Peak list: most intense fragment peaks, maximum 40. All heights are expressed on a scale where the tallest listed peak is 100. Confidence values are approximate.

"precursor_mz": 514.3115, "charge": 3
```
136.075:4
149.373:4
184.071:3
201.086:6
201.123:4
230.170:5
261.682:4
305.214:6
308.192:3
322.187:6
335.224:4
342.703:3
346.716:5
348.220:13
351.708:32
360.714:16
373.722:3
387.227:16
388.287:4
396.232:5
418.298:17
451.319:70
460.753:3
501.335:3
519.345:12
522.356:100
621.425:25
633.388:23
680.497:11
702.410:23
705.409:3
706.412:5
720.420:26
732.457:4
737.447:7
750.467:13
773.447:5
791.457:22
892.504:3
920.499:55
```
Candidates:
1. (+304.21)-LTNSAEVAK(+304.21) (confidence 99%)
Modifications: a TMTpro tag on the N-terminus and a TMTpro tag on K9
Elemental formula: C55[13C]14H119N13[15N]4O21
Precursor error: +0.6 ppm
Cleavages seen: 8 of 8
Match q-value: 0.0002
From protein: Heat shock 70 kDa protein 14 (HSPA14, Q0VDF9)
Taxon: Homo sapiens
Order not fixed by the main ion series: none
Identified fragments:
| m/z | ion |
|---|---|
| 201.09 | internal-AE |
| 261.68 | y2++ |
| 305.21 | intact tag |
| 418.30 | b1 |
| 451.32 | y1 |
| 501.34 | b2-H2O |
| 519.35 | b2 |
| 522.36 | y2 |
| 621.43 | y3 |
| 633.39 | b3 |
| 702.41 | b4-H2O |
| 720.42 | b4 |
| 732.46 | y4-H2O |
| 750.47 | y4 |
| 773.45 | b5-H2O |
| 791.46 | b5 |
| 892.50 | a6 |
| 920.50 | b6 |

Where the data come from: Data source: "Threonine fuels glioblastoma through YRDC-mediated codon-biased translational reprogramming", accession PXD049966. The sample is from Homo sapiens. Sample details: strain: GSC456; material: glioblastoma stem cells; health: glioblastoma; fraction: 04. The peptides result from digestion with trypsin. MS instrument: Orbitrap Fusion Lumos | fragmentation: HCD.